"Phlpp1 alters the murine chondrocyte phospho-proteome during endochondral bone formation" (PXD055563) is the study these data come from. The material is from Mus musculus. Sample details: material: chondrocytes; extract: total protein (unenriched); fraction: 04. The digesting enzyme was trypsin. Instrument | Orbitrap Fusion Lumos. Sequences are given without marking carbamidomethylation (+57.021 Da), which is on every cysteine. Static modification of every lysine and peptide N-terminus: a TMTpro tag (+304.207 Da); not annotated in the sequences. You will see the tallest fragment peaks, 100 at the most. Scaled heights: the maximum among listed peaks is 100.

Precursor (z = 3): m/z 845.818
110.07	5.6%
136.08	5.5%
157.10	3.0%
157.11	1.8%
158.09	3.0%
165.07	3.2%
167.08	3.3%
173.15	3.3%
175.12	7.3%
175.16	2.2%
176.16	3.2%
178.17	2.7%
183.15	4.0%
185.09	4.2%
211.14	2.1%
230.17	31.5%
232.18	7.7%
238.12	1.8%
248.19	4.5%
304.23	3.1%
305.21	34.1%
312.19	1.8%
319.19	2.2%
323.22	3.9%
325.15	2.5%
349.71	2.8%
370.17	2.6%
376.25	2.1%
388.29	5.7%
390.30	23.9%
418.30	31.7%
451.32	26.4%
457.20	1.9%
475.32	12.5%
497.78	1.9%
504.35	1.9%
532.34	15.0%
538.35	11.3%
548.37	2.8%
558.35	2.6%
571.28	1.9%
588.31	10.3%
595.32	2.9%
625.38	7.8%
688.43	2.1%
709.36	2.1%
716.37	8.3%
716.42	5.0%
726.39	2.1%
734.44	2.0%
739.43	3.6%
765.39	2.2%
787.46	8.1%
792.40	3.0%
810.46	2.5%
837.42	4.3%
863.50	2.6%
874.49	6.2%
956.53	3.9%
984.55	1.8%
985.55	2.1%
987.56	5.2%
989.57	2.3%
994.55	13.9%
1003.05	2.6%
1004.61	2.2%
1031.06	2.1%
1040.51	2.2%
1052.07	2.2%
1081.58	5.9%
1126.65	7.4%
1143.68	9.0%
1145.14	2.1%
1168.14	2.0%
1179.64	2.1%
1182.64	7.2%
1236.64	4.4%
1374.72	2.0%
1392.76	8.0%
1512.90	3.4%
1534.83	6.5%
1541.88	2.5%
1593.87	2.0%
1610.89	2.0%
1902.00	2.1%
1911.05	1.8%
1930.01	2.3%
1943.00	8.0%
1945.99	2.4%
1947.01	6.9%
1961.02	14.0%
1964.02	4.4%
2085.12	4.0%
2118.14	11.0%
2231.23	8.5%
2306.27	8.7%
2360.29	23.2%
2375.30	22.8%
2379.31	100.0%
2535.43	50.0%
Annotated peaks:
451.32	y1
538.35	y2
625.38	y3
739.43	y4
810.46	y5
994.55	y7
497.78	y7^2+
1081.58	y8
1392.76	y11
1031.06	y18^2+
2118.14	y19
418.30	b1
475.32	b2
532.34	b3
716.42	b5
787.46	b6
874.49	b7
1143.68	b9
863.50	b15^2+
1911.05	b17
2085.12	b19
1126.65	b9-NH3
390.30	a1
504.35	a3
688.43	a5
2535.43	parent
312.19	PLT internal
370.17	PSAN internal
457.20	PSANS internal
305.21	whole tag
Peptide call: LGGPSASLRPLTSPSANSSK
Assignment confidence: 0.99
Mods: only the fixed ones | Share of listed intensity explained: 42% | Backbone bonds with an ion: 14 of 19 | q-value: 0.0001 | Organism: Mus musculus